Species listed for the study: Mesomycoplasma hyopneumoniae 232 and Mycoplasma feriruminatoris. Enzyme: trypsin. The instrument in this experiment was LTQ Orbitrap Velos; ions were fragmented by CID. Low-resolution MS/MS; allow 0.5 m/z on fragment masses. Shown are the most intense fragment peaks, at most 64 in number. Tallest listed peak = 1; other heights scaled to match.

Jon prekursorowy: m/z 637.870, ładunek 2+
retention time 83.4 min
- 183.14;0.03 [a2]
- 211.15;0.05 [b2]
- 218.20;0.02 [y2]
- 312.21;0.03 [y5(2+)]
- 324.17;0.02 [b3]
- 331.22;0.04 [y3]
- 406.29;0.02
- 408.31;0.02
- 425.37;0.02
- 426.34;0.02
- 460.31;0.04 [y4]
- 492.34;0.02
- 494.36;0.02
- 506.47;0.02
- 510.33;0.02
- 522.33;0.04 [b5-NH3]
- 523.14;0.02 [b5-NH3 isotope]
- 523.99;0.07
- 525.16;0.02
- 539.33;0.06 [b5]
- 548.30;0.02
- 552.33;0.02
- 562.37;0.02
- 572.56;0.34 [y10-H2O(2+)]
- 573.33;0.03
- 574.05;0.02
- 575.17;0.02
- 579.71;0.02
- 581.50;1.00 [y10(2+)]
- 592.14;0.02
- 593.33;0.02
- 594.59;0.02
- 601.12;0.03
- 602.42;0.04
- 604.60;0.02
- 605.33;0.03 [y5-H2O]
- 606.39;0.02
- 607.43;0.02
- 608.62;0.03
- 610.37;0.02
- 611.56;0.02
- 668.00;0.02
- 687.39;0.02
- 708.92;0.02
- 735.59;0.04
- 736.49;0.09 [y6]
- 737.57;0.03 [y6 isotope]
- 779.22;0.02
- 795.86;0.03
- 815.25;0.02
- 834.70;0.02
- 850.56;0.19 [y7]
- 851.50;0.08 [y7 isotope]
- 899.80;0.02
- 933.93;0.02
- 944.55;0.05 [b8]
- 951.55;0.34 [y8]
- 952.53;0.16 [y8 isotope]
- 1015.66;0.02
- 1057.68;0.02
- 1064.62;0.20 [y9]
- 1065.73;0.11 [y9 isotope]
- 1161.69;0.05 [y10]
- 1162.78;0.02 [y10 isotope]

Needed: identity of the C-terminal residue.
Lysine (K)

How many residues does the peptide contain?
11 residues in total.

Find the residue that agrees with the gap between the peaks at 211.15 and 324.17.
That is a gap of 113.02, so it matches leucine or isoleucine (L/I) (residue mass 113.08).

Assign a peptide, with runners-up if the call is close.
LPLTNLYEIAK [high]

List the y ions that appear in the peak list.
y2, y3, y4, y5, y6, y7, y8, y9 and y10.

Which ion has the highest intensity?
The annotation at m/z 581.50 is y10(2+), which stands for the last 10 residues (PLTNLYEIAK), charge 2+.

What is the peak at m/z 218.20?
The annotation at m/z 218.20 is y2, which stands for the last 2 residues (AK), charge 1+.